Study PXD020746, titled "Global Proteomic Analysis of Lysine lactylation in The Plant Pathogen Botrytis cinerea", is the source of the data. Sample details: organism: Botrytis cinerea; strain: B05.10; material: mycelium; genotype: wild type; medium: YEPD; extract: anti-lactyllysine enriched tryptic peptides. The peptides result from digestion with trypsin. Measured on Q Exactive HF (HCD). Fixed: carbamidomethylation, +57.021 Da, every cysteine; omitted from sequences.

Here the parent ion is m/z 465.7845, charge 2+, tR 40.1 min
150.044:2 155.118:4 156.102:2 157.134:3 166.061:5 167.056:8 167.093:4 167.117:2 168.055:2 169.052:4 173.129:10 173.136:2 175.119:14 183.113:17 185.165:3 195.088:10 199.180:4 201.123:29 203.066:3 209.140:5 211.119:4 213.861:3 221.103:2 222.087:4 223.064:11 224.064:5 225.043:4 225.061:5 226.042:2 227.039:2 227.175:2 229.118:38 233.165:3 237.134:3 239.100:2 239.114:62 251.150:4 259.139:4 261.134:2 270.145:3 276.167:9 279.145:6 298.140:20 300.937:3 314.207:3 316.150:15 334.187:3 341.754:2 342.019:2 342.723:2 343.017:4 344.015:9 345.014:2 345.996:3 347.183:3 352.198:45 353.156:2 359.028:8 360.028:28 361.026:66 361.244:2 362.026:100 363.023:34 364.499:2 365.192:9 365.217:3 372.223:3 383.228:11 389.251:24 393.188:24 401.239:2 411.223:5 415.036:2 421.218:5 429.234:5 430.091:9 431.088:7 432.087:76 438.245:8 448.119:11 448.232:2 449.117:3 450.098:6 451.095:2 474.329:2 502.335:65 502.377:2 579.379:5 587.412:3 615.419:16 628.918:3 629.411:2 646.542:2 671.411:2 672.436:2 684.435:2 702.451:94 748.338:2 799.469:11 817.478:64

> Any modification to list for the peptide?
None to report.

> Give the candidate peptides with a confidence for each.
IDSILLTR
Est. probability: 99%

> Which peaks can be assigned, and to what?
| m/z | ion |
|---|---|
| 702.45 | y6 |
| 502.34 | y4 |
| 817.48 | y7 |
| 229.12 | b2 |
| 201.12 | a2 |
| 389.25 | y3 |
| 298.14 | b3-H2O |
| 615.42 | y5 |
| 316.15 | b3 |
| 175.12 | y1 |
| 799.47 | y7-H2O |
| 276.17 | y2 |
| 411.22 | b4-H2O |
| 429.23 | b4 |
| 259.14 | y2-NH3 |
| 372.22 | y3-NH3 |
| 314.21 | internal SIL |
| 684.44 | y6-H2O |
| 342.72 | y6-H2O^2 |
| 401.24 | a4 |

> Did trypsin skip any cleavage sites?
Zero missed sites.

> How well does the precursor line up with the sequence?
Theoretical m/z = 465.7846, thus error = -0.1 ppm.

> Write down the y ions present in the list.
y1, y2, y3, y4, y5, y6 and y7.

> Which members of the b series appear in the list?
b2, b3 and b4.